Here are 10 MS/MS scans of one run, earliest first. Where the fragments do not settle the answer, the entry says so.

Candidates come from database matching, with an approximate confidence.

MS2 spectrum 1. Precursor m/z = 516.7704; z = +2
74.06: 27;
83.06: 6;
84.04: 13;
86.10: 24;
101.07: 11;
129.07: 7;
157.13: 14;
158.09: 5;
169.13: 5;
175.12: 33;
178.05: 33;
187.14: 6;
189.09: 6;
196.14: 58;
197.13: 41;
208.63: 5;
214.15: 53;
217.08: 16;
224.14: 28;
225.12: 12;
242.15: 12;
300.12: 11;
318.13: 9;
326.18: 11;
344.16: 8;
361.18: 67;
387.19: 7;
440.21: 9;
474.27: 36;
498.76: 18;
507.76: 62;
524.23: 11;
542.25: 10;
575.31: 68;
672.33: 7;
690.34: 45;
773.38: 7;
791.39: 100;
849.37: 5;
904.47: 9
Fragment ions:
175.12 → y1 +R
361.18 → y3 +GE
474.27 → y4 +I
575.31 → y5 +T
690.34 → y6 +D
791.39 → y7 +T
904.47 → y8 +L
242.15 → b2 +QL
158.09 → y1-NH3
344.16 → y3-NH3
672.33 → y6-H2O
773.38 → y7-H2O
387.19 → y7-H2O²⁺
224.14 → b2-H2O
225.12 → b2-NH3
440.21 → b4-H2O
542.25 → b5-NH3
101.07 → a1
214.15 → a2
507.76 → p-H2O²⁺
189.09 → int TD-CO
217.08 → int TD
300.12 → int TDT-H2O
318.13 → int TDT
74.06 → imm T
84.04 → imm E-H2O
86.10 → imm L/I
Call: QLTDTIGER [almost certain]

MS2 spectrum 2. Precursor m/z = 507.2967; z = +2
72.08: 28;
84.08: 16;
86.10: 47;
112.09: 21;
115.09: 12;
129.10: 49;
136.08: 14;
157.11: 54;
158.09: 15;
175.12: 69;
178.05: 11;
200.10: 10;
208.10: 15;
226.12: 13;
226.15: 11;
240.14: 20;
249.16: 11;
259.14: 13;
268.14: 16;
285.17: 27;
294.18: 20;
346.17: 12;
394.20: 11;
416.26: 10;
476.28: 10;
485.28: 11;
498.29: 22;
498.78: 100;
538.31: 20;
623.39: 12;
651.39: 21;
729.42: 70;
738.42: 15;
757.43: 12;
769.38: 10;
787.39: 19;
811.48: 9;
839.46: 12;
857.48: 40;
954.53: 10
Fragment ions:
175.12 → y1 +R
476.28 → y4 +IST
729.42 → y7 +PGV
857.48 → y8 +Q
285.17 → b2 +RQ
538.31 → b5 +PGV
651.39 → b6 +I
738.42 → b7 +S
839.46 → b8 +T
157.11 → y1-H2O
158.09 → y1-NH3
259.14 → y2-NH3
346.17 → y3-NH3
268.14 → b2-NH3
623.39 → a6
498.29 → p-H2O²⁺
498.78 → p-NH3²⁺
226.12 → int QP
72.08 → imm V
86.10 → imm L/I
112.09 → imm R-NH3
Call: RQPGVISTR [almost certain]

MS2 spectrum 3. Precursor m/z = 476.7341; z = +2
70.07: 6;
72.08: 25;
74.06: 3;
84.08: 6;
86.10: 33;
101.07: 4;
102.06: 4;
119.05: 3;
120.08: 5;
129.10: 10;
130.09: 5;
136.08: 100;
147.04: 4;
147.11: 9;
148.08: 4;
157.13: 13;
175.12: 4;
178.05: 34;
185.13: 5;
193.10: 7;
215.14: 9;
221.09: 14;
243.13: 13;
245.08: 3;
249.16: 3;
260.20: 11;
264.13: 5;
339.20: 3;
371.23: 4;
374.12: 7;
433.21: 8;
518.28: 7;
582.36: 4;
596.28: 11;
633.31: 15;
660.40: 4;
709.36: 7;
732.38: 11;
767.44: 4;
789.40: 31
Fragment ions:
147.11 → y1 +K
260.20 → y2 +L
518.28 → y4 +EE
633.31 → y5 +D
732.38 → y6 +V
789.40 → y7 +G
221.09 → b2 +YG
129.10 → y1-H2O
130.09 → y1-NH3
371.23 → y3-H2O
193.10 → a2
215.14 → int EL-CO
243.13 → int EL
245.08 → int DE
374.12 → int DEE
72.08 → imm V
84.08 → imm K-NH3
86.10 → imm L/I
102.06 → imm E
136.08 → imm Y
Call: YGVDEELK [almost certain]

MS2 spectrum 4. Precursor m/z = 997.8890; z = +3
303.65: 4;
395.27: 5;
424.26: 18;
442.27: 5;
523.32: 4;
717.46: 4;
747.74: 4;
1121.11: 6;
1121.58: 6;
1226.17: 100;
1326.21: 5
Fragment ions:
1121.11 → y24²⁺
1226.17 → y26²⁺ +PL
1326.21 → y28²⁺ +TV
442.27 → b4
424.26 → b4-H2O
523.32 → b5-H2O
Call: VLQTVPLPQVSARPQGGTGQGGPVPAGAPVR [about even]

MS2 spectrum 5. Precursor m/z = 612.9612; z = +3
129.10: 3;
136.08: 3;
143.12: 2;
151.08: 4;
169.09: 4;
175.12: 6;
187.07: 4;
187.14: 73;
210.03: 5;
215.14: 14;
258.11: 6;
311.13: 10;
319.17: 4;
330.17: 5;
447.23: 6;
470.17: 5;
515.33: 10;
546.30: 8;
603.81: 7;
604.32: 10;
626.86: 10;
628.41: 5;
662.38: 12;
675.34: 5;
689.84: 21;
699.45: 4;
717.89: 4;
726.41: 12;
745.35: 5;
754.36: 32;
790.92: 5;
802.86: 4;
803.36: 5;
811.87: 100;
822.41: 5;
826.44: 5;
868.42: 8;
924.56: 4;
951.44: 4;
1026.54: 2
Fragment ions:
175.12 → y1 +R
319.17 → y3 +SG
447.23 → y4 +Q
546.30 → y5 +V
675.34 → y6 +E
822.41 → y7 +F
951.44 → y8 +E
603.81 → y10²⁺ +RV
689.84 → y12²⁺ +GD
754.36 → y13²⁺ +E
811.87 → y14²⁺ +D
868.42 → y15²⁺ +L
215.14 → b2 +TL
330.17 → b3 +D
745.35 → y13-H2O²⁺
802.86 → y14-H2O²⁺
187.14 → a2
604.32 → y10²⁺ M+1
Call: TLDEGDRVEFEVQSGR [almost certain]
Probably co-isolated: ADAEQAGRDPQALGVALR (3+, m/z 613.32): b2 187.07, b3 258.11, y5 515.33, y6 628.41, y7 699.45, y9 924.56

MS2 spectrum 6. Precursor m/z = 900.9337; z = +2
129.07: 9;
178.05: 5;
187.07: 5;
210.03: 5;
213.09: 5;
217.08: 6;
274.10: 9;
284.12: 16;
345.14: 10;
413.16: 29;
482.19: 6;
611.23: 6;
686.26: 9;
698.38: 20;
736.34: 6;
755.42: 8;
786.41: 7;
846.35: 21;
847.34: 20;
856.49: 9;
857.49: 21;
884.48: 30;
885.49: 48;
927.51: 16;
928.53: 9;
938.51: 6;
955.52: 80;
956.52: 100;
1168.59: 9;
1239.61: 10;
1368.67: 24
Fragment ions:
846.35 → y9
698.38 → b6
884.48 → b8 +SV
955.52 → b9 +A
1368.67 → y15-H2O
938.51 → b9-NH3
856.49 → a8
274.10 → int SEG
284.12 → int APD
345.14 → int SEGA
413.16 → int PDAE
Call: ERELGLSVAPDAESEGAA [about even]

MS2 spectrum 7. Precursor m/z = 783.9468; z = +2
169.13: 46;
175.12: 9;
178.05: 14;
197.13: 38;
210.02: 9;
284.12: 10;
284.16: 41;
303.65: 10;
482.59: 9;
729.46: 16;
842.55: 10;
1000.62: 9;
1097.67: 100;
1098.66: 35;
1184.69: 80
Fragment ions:
175.12 → y1 +R
729.46 → y7
842.55 → y8 +I
1000.62 → y10 +SA
1097.67 → y11 +P
1184.69 → y12 +S
284.12 → b3 +GEP
169.13 → int PV-CO
197.13 → int PV
284.16 → int PVS
Call: GEPVSPSAITALVAVR [highly likely]

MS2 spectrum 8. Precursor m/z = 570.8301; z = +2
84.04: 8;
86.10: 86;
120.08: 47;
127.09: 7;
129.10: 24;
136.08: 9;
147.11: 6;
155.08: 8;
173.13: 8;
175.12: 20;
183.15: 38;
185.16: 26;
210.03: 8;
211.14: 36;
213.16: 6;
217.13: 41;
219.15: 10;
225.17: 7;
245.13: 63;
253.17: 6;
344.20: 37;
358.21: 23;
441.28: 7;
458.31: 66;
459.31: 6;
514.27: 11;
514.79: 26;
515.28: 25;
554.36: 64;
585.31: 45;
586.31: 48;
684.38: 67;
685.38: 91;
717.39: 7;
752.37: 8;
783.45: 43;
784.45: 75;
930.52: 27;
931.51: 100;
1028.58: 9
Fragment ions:
175.12 → y1 +R
514.27 → y5
585.31 → y6 +A
684.38 → y7 +V
783.45 → y8 +V
930.52 → y9 +F
211.14 → b2 +LP
358.21 → b3 +F
183.15 → a2
344.20 → int PFV
86.10 → imm L/I
120.08 → imm F
Call: LPFVVAANGPR [almost certain]

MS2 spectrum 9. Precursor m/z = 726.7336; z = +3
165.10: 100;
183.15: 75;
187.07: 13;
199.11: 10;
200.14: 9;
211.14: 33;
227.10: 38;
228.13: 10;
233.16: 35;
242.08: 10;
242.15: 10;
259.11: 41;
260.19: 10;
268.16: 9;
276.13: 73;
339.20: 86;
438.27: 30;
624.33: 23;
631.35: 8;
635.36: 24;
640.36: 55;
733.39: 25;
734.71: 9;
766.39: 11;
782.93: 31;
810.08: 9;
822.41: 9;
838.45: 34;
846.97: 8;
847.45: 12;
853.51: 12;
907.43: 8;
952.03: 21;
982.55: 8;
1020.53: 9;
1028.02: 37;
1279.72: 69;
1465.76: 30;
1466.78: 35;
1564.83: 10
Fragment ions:
260.19 → y2 +LK
853.51 → y7
982.55 → y8 +E
1279.72 → y11 +PSL
640.36 → y11²⁺
1465.76 → y13 +GE
733.39 → y13²⁺
1564.83 → y14 +V
782.93 → y14²⁺
846.97 → y15²⁺ +Q
952.03 → y17²⁺ +PI
276.13 → b2 +FQ
838.45 → y15-NH3²⁺
259.11 → b2-NH3
339.20 → int QPI
438.27 → int PIQV
624.33 → int PIQVGE
Call: FQPIQVGEPSLEHTIEILK [highly likely]

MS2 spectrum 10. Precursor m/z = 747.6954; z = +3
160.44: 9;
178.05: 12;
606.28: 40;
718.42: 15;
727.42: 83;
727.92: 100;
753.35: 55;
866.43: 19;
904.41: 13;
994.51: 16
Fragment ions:
606.28 → y6
753.35 → y7 +F
866.43 → y8 +L
994.51 → y9 +Q
904.41 → b8
Call: VFLDADQDPFVQLFSESAGR [highly likely]

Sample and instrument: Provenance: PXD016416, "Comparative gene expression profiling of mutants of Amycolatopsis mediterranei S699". The sample derives from Amycolatopsis mediterranei S699. Proteome profiling compares wild type Amycolatopsis mediterranei S699 with the mutant DCO#34, which produces 24-desmethylrifamycin B, at 42 h and 96 h of growth to study how rifamycin and its analog are made. A strain that does not produce the analog serves as negative control. Experimental condition: material: cells. The proteins were cleaved with trypsin. Which instrument? Q Exactive.